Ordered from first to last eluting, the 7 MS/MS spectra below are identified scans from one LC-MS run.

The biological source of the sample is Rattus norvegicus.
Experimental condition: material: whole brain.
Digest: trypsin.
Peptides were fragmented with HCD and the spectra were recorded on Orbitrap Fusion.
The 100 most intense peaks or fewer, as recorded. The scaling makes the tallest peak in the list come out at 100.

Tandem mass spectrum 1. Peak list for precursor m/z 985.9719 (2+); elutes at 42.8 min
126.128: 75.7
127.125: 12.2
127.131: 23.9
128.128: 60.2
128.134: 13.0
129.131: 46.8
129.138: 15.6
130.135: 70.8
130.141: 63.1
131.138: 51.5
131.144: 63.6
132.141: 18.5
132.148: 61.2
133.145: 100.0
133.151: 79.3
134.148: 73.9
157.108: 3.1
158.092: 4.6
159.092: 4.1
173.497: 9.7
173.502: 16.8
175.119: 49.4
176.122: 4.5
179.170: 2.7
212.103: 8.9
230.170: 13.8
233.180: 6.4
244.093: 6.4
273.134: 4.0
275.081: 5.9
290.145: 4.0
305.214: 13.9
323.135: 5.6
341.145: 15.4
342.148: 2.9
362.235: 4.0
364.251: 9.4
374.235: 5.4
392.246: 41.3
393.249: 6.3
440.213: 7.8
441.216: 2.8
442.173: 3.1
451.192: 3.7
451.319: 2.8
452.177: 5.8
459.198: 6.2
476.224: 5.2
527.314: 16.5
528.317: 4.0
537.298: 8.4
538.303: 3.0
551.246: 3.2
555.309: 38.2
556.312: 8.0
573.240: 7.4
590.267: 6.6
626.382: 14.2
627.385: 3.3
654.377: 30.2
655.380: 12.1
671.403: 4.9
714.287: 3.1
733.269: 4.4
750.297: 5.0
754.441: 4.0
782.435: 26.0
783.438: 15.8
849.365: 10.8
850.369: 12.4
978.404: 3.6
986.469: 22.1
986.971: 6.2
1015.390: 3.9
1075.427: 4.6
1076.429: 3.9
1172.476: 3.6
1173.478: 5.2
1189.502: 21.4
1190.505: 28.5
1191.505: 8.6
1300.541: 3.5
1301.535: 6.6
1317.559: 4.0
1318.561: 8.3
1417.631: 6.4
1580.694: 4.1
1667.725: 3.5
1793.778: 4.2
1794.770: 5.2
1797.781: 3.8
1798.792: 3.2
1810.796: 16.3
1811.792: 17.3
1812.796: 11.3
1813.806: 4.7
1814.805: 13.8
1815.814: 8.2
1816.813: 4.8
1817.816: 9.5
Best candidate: (+304.21)-SYVQPNEVC(+57.02)NWDR [high]
Assignments:
175.119 → y1
290.145 → y2
476.224 → y3
590.267 → y4
750.297 → y5
849.365 → y6
978.404 → y7
1189.502 → y9
1317.559 → y10
392.246 → b1
555.309 → b2
654.377 → b3
782.435 → b4
157.108 → y1-H2O
158.092 → y1-NH3
459.198 → y3-NH3
573.240 → y4-NH3
733.269 → y5-NH3
1075.427 → y8-NH3
1172.476 → y9-NH3
1300.541 → y10-NH3
537.298 → b2-H2O
364.251 → a1
527.314 → a2
626.382 → a3
754.441 → a4
212.103 → int PN
244.093 → int NE
275.081 → int C(+57.02)N
323.135 → int PNE-H2O
341.145 → int PNE
440.213 → int PNEV
714.287 → int PNEVC(+57.02)N
159.092 → W immonium
305.214 → intact tag
126.128 → reporter ion
127.125 → reporter ion
127.131 → reporter ion
128.128 → reporter ion
128.134 → reporter ion
129.131 → reporter ion
129.138 → reporter ion
130.135 → reporter ion
130.141 → reporter ion
131.138 → reporter ion
131.144 → reporter ion
132.141 → reporter ion
132.148 → reporter ion
133.145 → reporter ion
133.151 → reporter ion
134.148 → reporter ion
176.122 → y1 13C
342.148 → int PNE 13C
393.249 → b1 13C
441.216 → int PNEV 13C
528.317 → a2 13C
538.303 → b2-H2O 13C
556.312 → b2 13C
627.385 → a3 13C
655.380 → b3 13C
783.438 → b4 13C
1076.429 → y8-NH3 13C
1173.478 → y9-NH3 13C
1190.505 → y9 13C
1191.505 → y9 13C2

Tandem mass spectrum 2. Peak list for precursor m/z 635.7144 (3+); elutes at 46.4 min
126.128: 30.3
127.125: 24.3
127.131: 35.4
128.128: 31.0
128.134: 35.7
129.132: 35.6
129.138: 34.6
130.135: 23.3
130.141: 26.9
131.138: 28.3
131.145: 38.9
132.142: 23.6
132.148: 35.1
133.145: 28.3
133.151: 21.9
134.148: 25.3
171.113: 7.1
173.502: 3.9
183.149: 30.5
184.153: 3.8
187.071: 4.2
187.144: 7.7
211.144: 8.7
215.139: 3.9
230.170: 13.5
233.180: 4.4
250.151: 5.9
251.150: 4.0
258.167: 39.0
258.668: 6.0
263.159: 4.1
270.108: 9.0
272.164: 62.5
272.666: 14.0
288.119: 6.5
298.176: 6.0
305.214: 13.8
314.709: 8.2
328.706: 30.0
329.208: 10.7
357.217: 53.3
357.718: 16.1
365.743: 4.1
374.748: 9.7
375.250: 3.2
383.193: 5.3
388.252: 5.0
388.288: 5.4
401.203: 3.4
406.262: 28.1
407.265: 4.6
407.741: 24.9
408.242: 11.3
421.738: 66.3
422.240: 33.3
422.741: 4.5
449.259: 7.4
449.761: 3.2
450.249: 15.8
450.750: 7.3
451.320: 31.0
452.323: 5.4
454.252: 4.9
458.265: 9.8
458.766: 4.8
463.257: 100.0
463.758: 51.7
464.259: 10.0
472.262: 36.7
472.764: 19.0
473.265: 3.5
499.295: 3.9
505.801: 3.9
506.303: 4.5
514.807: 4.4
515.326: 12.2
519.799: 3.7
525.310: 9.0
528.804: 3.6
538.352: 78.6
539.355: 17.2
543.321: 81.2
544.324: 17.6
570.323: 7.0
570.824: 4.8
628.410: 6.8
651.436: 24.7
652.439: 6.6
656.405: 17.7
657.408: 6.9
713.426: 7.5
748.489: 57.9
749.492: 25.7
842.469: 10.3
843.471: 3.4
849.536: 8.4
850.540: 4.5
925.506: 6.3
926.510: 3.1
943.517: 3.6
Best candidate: (+304.21)-THLGETLTPLSK(+304.21) [high]
Assignments:
451.320 → y1
538.352 → y2
651.436 → y3
748.489 → y4
374.748 → y4++
849.536 → y5
406.262 → b1
543.321 → b2
272.164 → b2++
656.405 → b3
328.706 → b3++
713.426 → b4
357.217 → b4++
842.469 → b5
421.738 → b5++
943.517 → b6
472.262 → b6++
528.804 → b7++
365.743 → y4-H2O++
525.310 → b2-H2O
263.159 → b2-H2O++
925.506 → b6-H2O
463.257 → b6-H2O++
519.799 → b7-H2O++
570.323 → b8-H2O++
515.326 → a2
628.410 → a3
171.113 → int LG
183.149 → int PL-CO
187.071 → int GE
187.144 → int TL-CO
211.144 → int PL
215.139 → int TL
251.150 → int HL
270.108 → int GET-H2O
288.119 → int GET
298.176 → int PLS
401.203 → int LGET
305.214 → intact tag
126.128 → reporter ion
127.125 → reporter ion
127.131 → reporter ion
128.128 → reporter ion
128.134 → reporter ion
129.132 → reporter ion
129.138 → reporter ion
130.135 → reporter ion
130.141 → reporter ion
131.138 → reporter ion
131.145 → reporter ion
132.142 → reporter ion
132.148 → reporter ion
133.145 → reporter ion
133.151 → reporter ion
134.148 → reporter ion
184.153 → int PL-CO 13C
272.666 → b2++ 13C
329.208 → b3++ 13C
357.718 → b4++ 13C
375.250 → y4++ 13C
407.265 → b1 13C
422.240 → b5++ 13C
422.741 → b5++ 13C2
452.323 → y1 13C
463.758 → b6-H2O++ 13C
464.259 → b6-H2O++ 13C2
472.764 → b6++ 13C
473.265 → b6++ 13C2
539.355 → y2 13C
544.324 → b2 13C
570.824 → b8-H2O++ 13C
652.439 → y3 13C
657.408 → b3 13C
749.492 → y4 13C
843.471 → b5 13C
850.540 → y5 13C
926.510 → b6-H2O 13C

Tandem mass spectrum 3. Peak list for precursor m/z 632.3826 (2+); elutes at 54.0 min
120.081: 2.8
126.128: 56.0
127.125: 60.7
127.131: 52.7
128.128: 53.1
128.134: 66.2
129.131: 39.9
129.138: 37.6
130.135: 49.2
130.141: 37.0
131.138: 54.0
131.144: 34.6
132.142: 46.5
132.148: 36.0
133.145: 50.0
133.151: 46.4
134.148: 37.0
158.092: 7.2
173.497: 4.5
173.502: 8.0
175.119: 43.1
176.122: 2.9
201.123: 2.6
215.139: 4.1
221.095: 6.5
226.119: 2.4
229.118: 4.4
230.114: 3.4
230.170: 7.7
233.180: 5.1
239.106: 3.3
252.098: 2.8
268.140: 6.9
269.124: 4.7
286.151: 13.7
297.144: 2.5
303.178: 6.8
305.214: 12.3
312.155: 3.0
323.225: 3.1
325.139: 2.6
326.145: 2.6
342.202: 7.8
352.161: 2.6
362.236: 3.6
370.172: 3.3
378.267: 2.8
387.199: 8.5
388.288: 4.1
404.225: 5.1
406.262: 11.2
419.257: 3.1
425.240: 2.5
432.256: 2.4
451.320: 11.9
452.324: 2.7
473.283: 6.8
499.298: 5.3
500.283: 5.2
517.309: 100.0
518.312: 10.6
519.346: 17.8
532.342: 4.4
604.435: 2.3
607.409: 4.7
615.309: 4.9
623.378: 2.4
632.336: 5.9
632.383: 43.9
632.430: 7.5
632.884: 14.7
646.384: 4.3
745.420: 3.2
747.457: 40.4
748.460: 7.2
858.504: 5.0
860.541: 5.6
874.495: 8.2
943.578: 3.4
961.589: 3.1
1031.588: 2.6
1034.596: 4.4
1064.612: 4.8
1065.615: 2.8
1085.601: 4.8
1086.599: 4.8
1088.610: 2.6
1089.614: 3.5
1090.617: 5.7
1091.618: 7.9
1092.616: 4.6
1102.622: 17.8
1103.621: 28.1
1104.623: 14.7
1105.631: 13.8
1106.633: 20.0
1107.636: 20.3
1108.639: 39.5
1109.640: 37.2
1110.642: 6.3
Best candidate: (+304.21)-TLLDLTQR [high]
Assignments:
175.119 → y1
303.178 → y2
404.225 → y3
517.309 → y4
745.420 → y6
858.504 → y7
406.262 → b1
519.346 → b2
747.457 → b4
860.541 → b5
961.589 → b6
158.092 → y1-NH3
286.151 → y2-NH3
387.199 → y3-NH3
499.298 → y4-H2O
500.283 → y4-NH3
615.309 → y5-NH3
943.578 → b6-H2O
378.267 → a1
604.435 → a3
623.378 → precursor-H2O++
632.383 → precursor++
201.123 → int LD-CO
215.139 → int LT
229.118 → int LD
230.114 → int TQ
342.202 → int LLD
305.214 → intact tag
126.128 → reporter ion
127.125 → reporter ion
127.131 → reporter ion
128.128 → reporter ion
128.134 → reporter ion
129.131 → reporter ion
129.138 → reporter ion
130.135 → reporter ion
130.141 → reporter ion
131.138 → reporter ion
131.144 → reporter ion
132.142 → reporter ion
132.148 → reporter ion
133.145 → reporter ion
133.151 → reporter ion
134.148 → reporter ion
176.122 → y1 13C
518.312 → y4 13C
632.884 → precursor++ 13C
748.460 → b4 13C

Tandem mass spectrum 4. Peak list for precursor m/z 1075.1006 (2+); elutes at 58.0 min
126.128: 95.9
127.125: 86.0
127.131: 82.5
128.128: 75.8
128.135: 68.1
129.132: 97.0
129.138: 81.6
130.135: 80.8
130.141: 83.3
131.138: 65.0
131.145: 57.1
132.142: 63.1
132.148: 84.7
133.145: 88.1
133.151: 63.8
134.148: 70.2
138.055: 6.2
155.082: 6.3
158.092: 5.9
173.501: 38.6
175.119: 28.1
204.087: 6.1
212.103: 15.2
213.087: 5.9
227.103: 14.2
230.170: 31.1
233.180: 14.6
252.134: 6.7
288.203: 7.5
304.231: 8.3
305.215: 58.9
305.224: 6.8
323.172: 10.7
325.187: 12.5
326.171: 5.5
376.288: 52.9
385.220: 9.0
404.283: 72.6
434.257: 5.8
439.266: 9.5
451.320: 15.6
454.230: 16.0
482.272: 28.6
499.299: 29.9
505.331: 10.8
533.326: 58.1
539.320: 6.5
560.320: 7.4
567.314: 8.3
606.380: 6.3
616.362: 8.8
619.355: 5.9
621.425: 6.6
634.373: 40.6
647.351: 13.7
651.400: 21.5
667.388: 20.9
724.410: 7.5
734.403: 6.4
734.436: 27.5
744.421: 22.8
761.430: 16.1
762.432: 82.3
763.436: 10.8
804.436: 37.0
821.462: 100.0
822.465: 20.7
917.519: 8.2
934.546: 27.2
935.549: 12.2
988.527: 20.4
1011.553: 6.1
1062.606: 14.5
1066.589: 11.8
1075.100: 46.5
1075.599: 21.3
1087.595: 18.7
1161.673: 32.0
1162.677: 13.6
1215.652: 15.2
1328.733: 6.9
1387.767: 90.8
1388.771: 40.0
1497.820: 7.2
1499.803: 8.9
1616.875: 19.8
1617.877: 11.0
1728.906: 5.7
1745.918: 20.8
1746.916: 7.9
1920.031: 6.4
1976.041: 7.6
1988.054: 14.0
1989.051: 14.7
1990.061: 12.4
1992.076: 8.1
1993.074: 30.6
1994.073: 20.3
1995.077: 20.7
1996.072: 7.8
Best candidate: (+304.21)-VETQPEVQLPGPAPNIR [high]
Assignments:
175.119 → y1
288.203 → y2
499.299 → y4
667.388 → y6
724.410 → y7
821.462 → y8
934.546 → y9
1062.606 → y10
1161.673 → y11
1387.767 → y13
1616.875 → y15
1745.918 → y16
404.283 → b1
533.326 → b2
634.373 → b3
762.432 → b4
988.527 → b6
1087.595 → b7
1215.652 → b8
1328.733 → b9
158.092 → y1-NH3
385.220 → y3-NH3
482.272 → y4-NH3
804.436 → y8-NH3
917.519 → y9-NH3
1497.820 → y14-H2O
1728.906 → y16-NH3
616.362 → b3-H2O
744.421 → b4-H2O
376.288 → a1
505.331 → a2
606.380 → a3
734.436 → a4
1066.589 → precursor-NH3++
1075.100 → precursor++
155.082 → int PG
212.103 → int PN
227.103 → int PE
252.134 → int PGP
323.172 → int PGPA
325.187 → int PNI
326.171 → int PEV
454.230 → int QPEV
567.314 → int PEVQL
305.215 → intact tag
126.128 → reporter ion
127.125 → reporter ion
127.131 → reporter ion
128.128 → reporter ion
128.135 → reporter ion
129.132 → reporter ion
129.138 → reporter ion
130.135 → reporter ion
130.141 → reporter ion
131.138 → reporter ion
131.145 → reporter ion
132.142 → reporter ion
132.148 → reporter ion
133.145 → reporter ion
133.151 → reporter ion
134.148 → reporter ion
763.436 → b4 13C
822.465 → y8 13C
935.549 → y9 13C
1075.599 → precursor++ 13C
1162.677 → y11 13C
1388.771 → y13 13C
1617.877 → y15 13C
1746.916 → y16 13C

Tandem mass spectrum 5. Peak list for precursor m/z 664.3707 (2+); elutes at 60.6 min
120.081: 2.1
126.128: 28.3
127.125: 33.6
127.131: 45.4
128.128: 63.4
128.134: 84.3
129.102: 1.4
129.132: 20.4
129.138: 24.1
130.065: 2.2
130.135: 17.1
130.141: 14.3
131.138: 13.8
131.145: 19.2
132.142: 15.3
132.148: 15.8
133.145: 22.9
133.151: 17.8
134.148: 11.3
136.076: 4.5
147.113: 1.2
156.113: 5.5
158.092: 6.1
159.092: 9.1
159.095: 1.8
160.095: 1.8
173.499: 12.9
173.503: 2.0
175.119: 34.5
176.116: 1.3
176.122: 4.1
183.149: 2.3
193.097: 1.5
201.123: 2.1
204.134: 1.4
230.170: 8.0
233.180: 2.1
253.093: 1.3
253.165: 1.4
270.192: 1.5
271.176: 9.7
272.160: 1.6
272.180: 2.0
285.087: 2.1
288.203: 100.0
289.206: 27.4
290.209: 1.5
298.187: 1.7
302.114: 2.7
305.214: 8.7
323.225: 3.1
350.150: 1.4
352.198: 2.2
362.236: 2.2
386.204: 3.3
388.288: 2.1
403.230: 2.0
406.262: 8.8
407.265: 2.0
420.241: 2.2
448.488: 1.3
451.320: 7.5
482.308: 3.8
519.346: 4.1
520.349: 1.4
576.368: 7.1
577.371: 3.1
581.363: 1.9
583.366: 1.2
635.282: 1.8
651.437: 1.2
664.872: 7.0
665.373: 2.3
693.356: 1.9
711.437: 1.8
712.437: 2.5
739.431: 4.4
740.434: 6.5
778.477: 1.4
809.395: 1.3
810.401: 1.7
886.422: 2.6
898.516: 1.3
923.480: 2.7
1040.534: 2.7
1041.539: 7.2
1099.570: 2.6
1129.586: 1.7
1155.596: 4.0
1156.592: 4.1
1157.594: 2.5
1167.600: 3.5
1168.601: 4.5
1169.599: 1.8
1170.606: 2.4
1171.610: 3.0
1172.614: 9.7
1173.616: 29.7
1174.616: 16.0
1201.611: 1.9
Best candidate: (+304.21)-TLGYWDIR [high]
Assignments:
175.119 → y1
288.203 → y2
403.230 → y3
809.395 → y6
406.262 → b1
519.346 → b2
576.368 → b3
739.431 → b4
1040.534 → b6
158.092 → y1-NH3
270.192 → y2-H2O
271.176 → y2-NH3
386.204 → y3-NH3
711.437 → a4
302.114 → int WD
350.150 → int YW
136.076 → Y immonium
159.092 → W immonium
305.214 → intact tag
126.128 → reporter ion
127.125 → reporter ion
127.131 → reporter ion
128.128 → reporter ion
128.134 → reporter ion
129.132 → reporter ion
129.138 → reporter ion
130.135 → reporter ion
130.141 → reporter ion
131.138 → reporter ion
131.145 → reporter ion
132.142 → reporter ion
132.148 → reporter ion
133.145 → reporter ion
133.151 → reporter ion
134.148 → reporter ion
159.095 → y1-NH3 13C
160.095 → W immonium 13C
176.122 → y1 13C
272.180 → y2-NH3 13C
289.206 → y2 13C
290.209 → y2 13C2
407.265 → b1 13C
520.349 → b2 13C
577.371 → b3 13C

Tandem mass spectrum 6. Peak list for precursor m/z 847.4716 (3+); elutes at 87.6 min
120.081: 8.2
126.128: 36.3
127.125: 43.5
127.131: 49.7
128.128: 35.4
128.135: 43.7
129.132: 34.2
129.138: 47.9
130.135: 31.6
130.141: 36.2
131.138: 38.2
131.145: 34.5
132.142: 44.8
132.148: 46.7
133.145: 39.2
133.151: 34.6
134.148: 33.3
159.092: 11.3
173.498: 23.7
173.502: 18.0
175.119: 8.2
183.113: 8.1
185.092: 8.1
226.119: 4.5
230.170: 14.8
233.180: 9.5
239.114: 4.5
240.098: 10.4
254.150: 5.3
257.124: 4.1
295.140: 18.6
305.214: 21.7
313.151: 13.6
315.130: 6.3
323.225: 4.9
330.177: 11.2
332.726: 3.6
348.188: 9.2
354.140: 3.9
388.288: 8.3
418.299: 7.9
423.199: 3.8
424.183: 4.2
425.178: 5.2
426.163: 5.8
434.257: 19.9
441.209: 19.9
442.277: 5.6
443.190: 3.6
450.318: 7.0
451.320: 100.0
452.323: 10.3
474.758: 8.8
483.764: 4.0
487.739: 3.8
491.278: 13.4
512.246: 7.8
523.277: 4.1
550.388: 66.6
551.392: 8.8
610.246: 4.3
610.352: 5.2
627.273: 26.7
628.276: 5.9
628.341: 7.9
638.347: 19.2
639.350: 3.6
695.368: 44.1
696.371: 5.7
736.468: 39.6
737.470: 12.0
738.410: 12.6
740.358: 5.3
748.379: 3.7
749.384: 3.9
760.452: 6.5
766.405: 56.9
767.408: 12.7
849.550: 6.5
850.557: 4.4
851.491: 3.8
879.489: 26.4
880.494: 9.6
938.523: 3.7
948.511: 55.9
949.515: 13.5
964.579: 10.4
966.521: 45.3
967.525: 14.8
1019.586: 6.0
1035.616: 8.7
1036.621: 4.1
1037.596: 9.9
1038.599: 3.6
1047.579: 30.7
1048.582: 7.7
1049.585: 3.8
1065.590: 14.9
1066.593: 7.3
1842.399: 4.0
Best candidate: (+304.21)-EGFGALSVPSQQADLWVK(+304.21) [high]
Assignments:
451.320 → y1
550.388 → y2
736.468 → y3
849.550 → y4
964.579 → y5
1035.616 → y6
738.410 → y10++
434.257 → b1
491.278 → b2
638.347 → b3
695.368 → b4
766.405 → b5
879.489 → b6
966.521 → b7
1065.590 → b8
948.511 → b7-H2O
1047.579 → b8-H2O
610.352 → a3
851.491 → a6
938.523 → a7
1037.596 → a8
185.092 → int PS
257.124 → int QQ
295.140 → int PSQ-H2O
313.151 → int PSQ
315.130 → int QAD
441.209 → int PSQQ
443.190 → int QQAD
512.246 → int PSQQA
627.273 → int PSQQAD
120.081 → F immonium
159.092 → W immonium
305.214 → intact tag
126.128 → reporter ion
127.125 → reporter ion
127.131 → reporter ion
128.128 → reporter ion
128.135 → reporter ion
129.132 → reporter ion
129.138 → reporter ion
130.135 → reporter ion
130.141 → reporter ion
131.138 → reporter ion
131.145 → reporter ion
132.142 → reporter ion
132.148 → reporter ion
133.145 → reporter ion
133.151 → reporter ion
134.148 → reporter ion
452.323 → y1 13C
551.392 → y2 13C
628.276 → int PSQQAD 13C
639.350 → b3 13C
696.371 → b4 13C
737.470 → y3 13C
767.408 → b5 13C
850.557 → y4 13C
880.494 → b6 13C
949.515 → b7-H2O 13C
967.525 → b7 13C
1036.621 → y6 13C
1038.599 → a8 13C
1048.582 → b8-H2O 13C
1049.585 → b8-H2O 13C2
1066.593 → b8 13C

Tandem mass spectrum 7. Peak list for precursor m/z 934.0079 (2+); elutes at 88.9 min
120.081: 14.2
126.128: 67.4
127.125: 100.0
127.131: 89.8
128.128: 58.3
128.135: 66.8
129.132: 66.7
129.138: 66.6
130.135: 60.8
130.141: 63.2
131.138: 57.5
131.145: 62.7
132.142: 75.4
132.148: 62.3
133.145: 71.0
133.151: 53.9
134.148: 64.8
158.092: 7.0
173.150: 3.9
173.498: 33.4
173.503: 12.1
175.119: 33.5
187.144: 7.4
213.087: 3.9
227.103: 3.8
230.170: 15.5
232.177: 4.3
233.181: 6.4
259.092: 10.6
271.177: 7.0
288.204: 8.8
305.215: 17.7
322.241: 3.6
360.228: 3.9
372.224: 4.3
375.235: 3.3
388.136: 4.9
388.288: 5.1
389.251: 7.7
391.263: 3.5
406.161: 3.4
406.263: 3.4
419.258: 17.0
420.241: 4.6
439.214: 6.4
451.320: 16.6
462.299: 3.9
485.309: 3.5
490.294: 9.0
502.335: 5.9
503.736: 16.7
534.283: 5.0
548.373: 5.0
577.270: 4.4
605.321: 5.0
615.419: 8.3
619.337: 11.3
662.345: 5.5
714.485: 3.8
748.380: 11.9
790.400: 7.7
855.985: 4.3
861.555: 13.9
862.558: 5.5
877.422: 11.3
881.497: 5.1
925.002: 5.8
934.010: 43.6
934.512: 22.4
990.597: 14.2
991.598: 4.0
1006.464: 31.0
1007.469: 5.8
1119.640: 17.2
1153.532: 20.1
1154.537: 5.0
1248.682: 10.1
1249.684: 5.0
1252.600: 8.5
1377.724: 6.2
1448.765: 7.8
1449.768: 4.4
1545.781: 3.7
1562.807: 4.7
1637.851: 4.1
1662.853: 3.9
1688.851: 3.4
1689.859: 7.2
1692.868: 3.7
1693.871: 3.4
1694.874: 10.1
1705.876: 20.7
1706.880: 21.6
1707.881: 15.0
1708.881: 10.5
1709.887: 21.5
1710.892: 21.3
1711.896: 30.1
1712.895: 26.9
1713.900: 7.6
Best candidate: (+304.21)-NAEEEEFVLLTLR [high]
Assignments:
175.119 → y1
288.204 → y2
389.251 → y3
502.335 → y4
615.419 → y5
714.485 → y6
861.555 → y7
990.597 → y8
1119.640 → y9
1248.682 → y10
1377.724 → y11
1448.765 → y12
419.258 → b1
490.294 → b2
619.337 → b3
748.380 → b4
877.422 → b5
1006.464 → b6
1153.532 → b7
1252.600 → b8
158.092 → y1-NH3
271.177 → y2-NH3
372.224 → y3-NH3
485.309 → y4-NH3
391.263 → a1
462.299 → a2
925.002 → precursor-H2O++
934.010 → precursor++
259.092 → int EE
360.228 → int FVL
388.136 → int EEE
406.161 → int EEF
120.081 → F immonium
305.215 → intact tag
126.128 → reporter ion
127.125 → reporter ion
127.131 → reporter ion
128.128 → reporter ion
128.135 → reporter ion
129.132 → reporter ion
129.138 → reporter ion
130.135 → reporter ion
130.141 → reporter ion
131.138 → reporter ion
131.145 → reporter ion
132.142 → reporter ion
132.148 → reporter ion
133.145 → reporter ion
133.151 → reporter ion
134.148 → reporter ion
862.558 → y7 13C
934.512 → precursor++ 13C
991.598 → y8 13C
1007.469 → b6 13C
1154.537 → b7 13C
1249.684 → y10 13C
1449.768 → y12 13C